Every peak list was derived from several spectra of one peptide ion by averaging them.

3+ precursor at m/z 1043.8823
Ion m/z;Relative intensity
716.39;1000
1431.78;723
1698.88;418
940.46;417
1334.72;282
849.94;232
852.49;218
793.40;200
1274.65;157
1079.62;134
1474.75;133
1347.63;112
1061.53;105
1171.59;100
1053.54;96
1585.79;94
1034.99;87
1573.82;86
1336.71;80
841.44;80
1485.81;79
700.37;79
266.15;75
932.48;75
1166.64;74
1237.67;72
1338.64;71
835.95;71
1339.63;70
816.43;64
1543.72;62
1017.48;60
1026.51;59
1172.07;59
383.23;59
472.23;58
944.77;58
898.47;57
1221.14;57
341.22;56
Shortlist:
1) KKEGMELTQGPVTGELPPALLPIEEHGMK [high, 90%]
Modified residues: none | Calculated mass: 3128.6250 Da | Intensity explained: 66% | Bond coverage: 10 of 28 | Protein match: Ribosomal RNA large subunit methyltransferase I (rlmI, P75876) | Order not fixed by the main ion series: K1-L7, T8-T13, G14-E15, P22-E25, H26-K29
Assignments: 472.23: y4; 940.46: y8; 1053.54: y9; 1166.64: y10; 1237.67: y11; 1334.72: y12; 1431.78: y13; 716.39: y13²⁺; 816.43: b7; 700.37: b13²⁺; 1585.79: b15; 793.40: b15²⁺; 1698.88: b16; 849.94: b16²⁺; 898.47: b17²⁺; 841.44: b16-NH3²⁺; 266.15: PPA internal

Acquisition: Sample: Escherichia coli. The data were collected using HCD fragmentation.